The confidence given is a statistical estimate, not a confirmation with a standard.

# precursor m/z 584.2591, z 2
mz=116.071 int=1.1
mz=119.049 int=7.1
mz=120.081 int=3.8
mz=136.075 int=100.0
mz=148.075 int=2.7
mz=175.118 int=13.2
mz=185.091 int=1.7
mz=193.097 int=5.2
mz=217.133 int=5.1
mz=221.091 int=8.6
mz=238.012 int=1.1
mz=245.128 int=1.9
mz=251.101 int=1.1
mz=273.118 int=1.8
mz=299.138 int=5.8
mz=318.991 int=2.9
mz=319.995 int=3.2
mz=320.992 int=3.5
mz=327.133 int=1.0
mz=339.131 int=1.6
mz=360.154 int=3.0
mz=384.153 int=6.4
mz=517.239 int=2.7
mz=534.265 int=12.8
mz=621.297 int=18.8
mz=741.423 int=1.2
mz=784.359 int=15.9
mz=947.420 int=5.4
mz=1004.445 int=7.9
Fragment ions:
m/z 175.118: y1 +R
m/z 534.265: y4 +PFD
m/z 621.297: y5 +S
m/z 784.359: y6 +Y
m/z 947.420: y7 +Y
m/z 1004.445: y8 +G
m/z 221.091: b2 +YG
m/z 384.153: b3 +Y
m/z 273.118: y2-NH3
m/z 517.239: y4-NH3
m/z 193.097: a2
m/z 185.091: internal-SP
m/z 217.133: internal-PF-CO
m/z 245.128: internal-PF
m/z 251.101: internal-YS
m/z 299.138: internal-YY-CO
m/z 327.133: internal-YY
m/z 360.154: internal-PFD
m/z 120.081: imm. F
m/z 136.075: imm. Y
Suggested sequence: YGYYSPFDR (secure)
Modified residues: none
Mass error: +0.3 ppm
Share of listed intensity explained: 90%
Cleavages seen: 6 of 8
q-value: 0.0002
Protein match: Bm9618 (Bm9618, A0A0H5S5G3)
Protein positions: 142-150
Neutral mass: 1166.504 Da

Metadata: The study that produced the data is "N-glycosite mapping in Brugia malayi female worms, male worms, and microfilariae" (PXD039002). Sample source (organism): Brugia malayi. The study maps N-linked glycosylation sites across the proteome of the filarial parasite Brugia malayi at three host stages: adult female worms, adult male worms and microfilariae. Tryptic peptides were deglycosylated with PNGase F in 18O water, either without enrichment (total) or after Fbs1-GYR enrichment of N-glycopeptides. Each stage sample was a pooled lysate analysed in technical triplicate. Experimental condition: material: whole worms; time: adult female; treatment: PNGase F deglycosylation in 18O water; extract: total tryptic peptides (no enrichment). Digestion protease: trypsin. Which instrument and fragmentation? Q Exactive and HCD.